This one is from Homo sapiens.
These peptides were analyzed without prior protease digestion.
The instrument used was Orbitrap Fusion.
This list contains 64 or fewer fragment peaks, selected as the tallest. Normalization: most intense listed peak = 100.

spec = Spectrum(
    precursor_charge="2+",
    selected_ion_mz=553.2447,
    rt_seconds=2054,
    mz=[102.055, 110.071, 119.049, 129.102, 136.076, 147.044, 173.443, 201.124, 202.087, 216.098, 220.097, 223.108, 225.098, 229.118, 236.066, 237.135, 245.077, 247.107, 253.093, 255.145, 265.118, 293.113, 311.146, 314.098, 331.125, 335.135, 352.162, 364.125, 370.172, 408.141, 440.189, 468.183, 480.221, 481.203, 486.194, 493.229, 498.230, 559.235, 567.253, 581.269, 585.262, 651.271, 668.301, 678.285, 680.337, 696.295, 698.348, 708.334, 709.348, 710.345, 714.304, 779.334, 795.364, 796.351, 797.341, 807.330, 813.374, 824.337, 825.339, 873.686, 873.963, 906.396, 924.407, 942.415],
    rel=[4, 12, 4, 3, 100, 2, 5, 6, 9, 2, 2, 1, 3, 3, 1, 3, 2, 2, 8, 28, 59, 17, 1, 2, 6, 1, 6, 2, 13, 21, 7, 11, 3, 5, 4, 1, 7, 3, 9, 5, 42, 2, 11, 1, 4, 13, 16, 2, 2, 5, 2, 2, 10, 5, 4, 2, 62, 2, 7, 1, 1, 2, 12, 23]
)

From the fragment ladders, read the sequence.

The 2+ precursor ion, m/z 553.2447, has neutral mass 1104.475 Da.

The y series is read from the C-terminus and starts from water plus a proton (19.018):
y2 255.145: +236.127 = tentatively H + V, order unknown
y3 370.172: +115.027 = D
y4 498.230: +128.058 = Q
y5 585.262: +87.032 = S
y6 698.348: +113.086 = L/I
y7 813.374: +115.026 = D
y8 942.415: +129.041 = E
Delta mass, final y ion to intact peptide (MH+): 163.07 = Y

In the b series, reading runs from the N-terminus and begins at a proton (1.007):
b2 293.113: +292.106 = tentatively E + Y, order unknown
b3 408.141: +115.028 = D

From these steps alone: YEDLSQD{236.127}. L = Leu or Ile.

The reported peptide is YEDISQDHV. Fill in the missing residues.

The gap of 236.127 is HV, calculated 236.127.
Whole peptide: calculated 1104.472 Da, measured 1104.475.

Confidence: near certain, 99%
Peak assignments: 136.076 imm Y; 813.374 y7; 265.118 a2; 585.262 y5; 255.145 y2; 942.415 y8; 408.141 b3; 293.113 b2; 698.348 y6; 370.172 y3; 924.407 y8-18; 110.071 imm H; 468.183 int. SQDH; 795.364 y7-18; 567.253 y5-18; 253.093 int. DH; 498.230 y4; 201.124 int. IS; 352.162 y3-18; 331.125 int. SQD; 481.203 y4-17; 796.351 y7-17; 102.055 imm E; 680.337 y6-18; 486.194 b8-17^2+; 225.098 int. DH-28; 480.221 y4-18; 237.135 y2-18; 229.118 int. DI; 245.077 int. ED; 216.098 int. SQ